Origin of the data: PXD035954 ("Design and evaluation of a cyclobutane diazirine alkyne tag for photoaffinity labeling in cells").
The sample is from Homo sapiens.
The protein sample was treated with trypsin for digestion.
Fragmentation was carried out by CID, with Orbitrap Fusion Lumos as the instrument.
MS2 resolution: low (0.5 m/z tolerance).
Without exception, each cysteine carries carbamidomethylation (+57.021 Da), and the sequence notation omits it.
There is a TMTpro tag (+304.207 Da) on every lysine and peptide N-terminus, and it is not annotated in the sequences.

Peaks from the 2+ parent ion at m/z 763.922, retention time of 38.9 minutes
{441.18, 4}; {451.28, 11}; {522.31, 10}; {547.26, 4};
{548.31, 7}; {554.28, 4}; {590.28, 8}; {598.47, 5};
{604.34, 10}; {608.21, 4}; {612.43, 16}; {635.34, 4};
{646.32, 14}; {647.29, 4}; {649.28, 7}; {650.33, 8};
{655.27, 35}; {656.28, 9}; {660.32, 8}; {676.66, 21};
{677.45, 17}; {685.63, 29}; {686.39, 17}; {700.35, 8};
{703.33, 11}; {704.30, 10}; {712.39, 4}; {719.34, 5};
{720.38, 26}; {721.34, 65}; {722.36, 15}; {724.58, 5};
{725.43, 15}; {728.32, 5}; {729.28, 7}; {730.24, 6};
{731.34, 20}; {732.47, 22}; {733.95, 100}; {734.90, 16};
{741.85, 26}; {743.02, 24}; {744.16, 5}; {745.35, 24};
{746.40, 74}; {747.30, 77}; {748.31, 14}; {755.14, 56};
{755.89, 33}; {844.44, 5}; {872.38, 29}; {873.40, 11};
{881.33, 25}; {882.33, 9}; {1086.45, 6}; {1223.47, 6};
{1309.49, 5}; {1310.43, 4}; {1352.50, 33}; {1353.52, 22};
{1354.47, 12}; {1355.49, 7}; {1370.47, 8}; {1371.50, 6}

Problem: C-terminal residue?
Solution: Arginine, written R.

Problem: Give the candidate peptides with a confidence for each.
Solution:
1. GQRPETLHER: 99%

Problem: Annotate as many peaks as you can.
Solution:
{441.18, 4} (?); {451.28, 11} (?); {522.31, 10} (?); {547.26, 4} (?);
{548.31, 7} (?); {554.28, 4} (y4+); {590.28, 8} (?); {598.47, 5} (?);
{604.34, 10} (?); {608.21, 4} (?); {612.43, 16} (b8++); {635.34, 4} (?);
{646.32, 14} (b3+); {647.29, 4} (b3+ isotope); {649.28, 7} (?); {650.33, 8} (?);
{655.27, 35} (y5+); {656.28, 9} (y5+ isotope); {660.32, 8} (?); {676.66, 21} (?);
{677.45, 17} (?); {685.63, 29} (?); {686.39, 17} (?); {700.35, 8} (?);
{703.33, 11} (?); {704.30, 10} (?); {712.39, 4} (?); {719.34, 5} (?);
{720.38, 26} (?); {721.34, 65} (?); {722.36, 15} (?); {724.58, 5} (?);
{725.43, 15} (b4-H2O+); {728.32, 5} (?); {729.28, 7} (?); {730.24, 6} (?);
{731.34, 20} (?); {732.47, 22} (?); {733.95, 100} (?); {734.90, 16} (?);
{741.85, 26} (?); {743.02, 24} (?); {744.16, 5} (?); {745.35, 24} (?);
{746.40, 74} (?); {747.30, 77} (?); {748.31, 14} (?); {755.14, 56} (parent-H2O++);
{755.89, 33} (?); {844.44, 5} (a5+); {872.38, 29} (b5+); {873.40, 11} (b5+ isotope);
{881.33, 25} (y7+); {882.33, 9} (y7+ isotope); {1086.45, 6} (b7+); {1223.47, 6} (b8+);
{1309.49, 5} (?); {1310.43, 4} (?); {1352.50, 33} (b9+); {1353.52, 22} (b9+ isotope);
{1354.47, 12} (?); {1355.49, 7} (?); {1370.47, 8} (?); {1371.50, 6} (?)

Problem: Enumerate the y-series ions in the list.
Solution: y4, y5 and y7.

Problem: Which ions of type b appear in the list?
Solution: b3, b5, b7, b8 and b9.

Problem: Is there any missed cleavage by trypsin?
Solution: Missed cleavages: none.

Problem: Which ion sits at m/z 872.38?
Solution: Ion: b5+. m/z: 872.38. Corresponds to the first 5 residues (GQRPE), charge 1+.